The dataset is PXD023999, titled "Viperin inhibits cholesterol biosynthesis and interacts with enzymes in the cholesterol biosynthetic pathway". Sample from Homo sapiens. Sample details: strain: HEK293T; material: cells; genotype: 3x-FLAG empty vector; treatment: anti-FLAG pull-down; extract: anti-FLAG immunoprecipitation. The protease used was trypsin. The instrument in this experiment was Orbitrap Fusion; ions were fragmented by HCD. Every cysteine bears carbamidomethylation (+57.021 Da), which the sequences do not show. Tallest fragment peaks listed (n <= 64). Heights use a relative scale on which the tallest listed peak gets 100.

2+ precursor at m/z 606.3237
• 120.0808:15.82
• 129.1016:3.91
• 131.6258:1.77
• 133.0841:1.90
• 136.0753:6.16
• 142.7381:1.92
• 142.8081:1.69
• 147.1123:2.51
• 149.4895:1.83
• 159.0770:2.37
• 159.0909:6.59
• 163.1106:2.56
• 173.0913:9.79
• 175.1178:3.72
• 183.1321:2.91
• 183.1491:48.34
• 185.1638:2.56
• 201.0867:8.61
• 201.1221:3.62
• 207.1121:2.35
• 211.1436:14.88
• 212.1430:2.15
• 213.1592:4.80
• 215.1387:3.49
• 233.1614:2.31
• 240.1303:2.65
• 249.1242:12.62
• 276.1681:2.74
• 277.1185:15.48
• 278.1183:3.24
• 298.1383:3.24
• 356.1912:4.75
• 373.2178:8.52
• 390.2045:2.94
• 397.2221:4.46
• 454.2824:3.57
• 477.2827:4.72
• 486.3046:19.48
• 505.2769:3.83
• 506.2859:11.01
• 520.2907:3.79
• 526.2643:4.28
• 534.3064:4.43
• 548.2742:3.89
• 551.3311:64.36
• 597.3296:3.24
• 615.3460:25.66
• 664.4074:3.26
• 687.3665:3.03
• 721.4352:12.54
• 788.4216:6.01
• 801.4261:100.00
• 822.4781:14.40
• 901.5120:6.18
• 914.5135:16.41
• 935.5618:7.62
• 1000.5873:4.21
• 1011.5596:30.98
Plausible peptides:
#1 AEPIWELPTR [confident, 99%]
Elemental formula: C56H86N14O16 | Calculated monoisotopic mass: 1210.6346 Da | Precursor mass error: -1.5 ppm | Bond coverage: 8 of 9 | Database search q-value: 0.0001 | Source protein: FH1/FH2 domain-containing protein 1 (FHOD1, Q9Y613) | Neutral mass: 1210.633 Da
Marked peaks:
159.0909 → imm(W)
173.0913 → a(2)
175.1178 → y(1)
183.1491 → int(PI-CO)
201.0867 → b(2)
211.1436 → int(PI)
276.1681 → y(2)
298.1383 → b(3)
356.1912 → y(3)-NH3
373.2178 → y(3)
397.2221 → int(PIW)
486.3046 → y(4)
506.2859 → y(8)++
526.2643 → int(EPIW)
597.3296 → precursor-H2O++
615.3460 → y(5)
801.4261 → y(6)
914.5135 → y(7)
1011.5596 → y(8)